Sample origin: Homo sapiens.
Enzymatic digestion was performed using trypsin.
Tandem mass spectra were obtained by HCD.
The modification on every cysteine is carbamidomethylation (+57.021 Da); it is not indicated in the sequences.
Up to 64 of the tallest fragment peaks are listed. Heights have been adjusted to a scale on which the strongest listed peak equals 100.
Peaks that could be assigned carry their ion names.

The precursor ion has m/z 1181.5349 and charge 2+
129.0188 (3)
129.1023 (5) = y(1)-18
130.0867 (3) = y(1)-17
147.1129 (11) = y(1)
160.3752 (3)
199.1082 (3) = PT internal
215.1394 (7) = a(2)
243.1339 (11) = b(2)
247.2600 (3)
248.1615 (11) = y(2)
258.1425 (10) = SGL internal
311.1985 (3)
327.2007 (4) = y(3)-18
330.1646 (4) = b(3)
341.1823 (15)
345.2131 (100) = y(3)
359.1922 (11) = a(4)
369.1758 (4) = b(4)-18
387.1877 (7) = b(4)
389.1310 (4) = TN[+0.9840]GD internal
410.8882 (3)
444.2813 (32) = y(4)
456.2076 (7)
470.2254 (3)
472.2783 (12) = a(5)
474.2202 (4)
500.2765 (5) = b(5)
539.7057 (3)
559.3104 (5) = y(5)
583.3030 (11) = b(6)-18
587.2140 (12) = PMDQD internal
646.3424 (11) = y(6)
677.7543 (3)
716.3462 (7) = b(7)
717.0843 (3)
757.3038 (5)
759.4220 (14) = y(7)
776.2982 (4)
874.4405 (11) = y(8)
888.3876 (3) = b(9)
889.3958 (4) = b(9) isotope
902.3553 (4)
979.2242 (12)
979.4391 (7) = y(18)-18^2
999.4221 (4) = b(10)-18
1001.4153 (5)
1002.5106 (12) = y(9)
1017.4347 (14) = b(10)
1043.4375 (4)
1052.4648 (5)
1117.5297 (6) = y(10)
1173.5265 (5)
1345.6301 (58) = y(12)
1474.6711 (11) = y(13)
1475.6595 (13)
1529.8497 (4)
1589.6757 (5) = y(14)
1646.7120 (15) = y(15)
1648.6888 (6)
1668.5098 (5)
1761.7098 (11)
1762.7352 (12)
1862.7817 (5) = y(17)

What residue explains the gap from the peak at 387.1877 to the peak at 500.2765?
The peaks are 113.0888 apart, matching leucine or isoleucine (L/I) with residue mass 113.0841.

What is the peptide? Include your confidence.
LESGLTN[+0.9840]GDEPMDQDLSDVPTK [99%]